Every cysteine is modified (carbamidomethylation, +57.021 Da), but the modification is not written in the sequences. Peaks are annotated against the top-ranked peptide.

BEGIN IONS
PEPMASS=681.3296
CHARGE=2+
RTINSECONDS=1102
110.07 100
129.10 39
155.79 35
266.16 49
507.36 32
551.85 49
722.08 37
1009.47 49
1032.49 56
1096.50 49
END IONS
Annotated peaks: 110.07: imm H, 129.10: y1-H2O, 266.16: b2, 1009.47: y9, 1096.50: y10
Proposed sequence: HKSPEFAM(ox)EAAK
Probability: 60%
Other contenders: none of these 40%
Observed mass: 1360.645 Da

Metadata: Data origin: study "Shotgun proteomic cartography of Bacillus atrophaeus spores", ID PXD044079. Species sampled: Bacillus atrophaeus ATCC 9372. The digesting enzyme was trypsin. Instrument used: Q Exactive HF.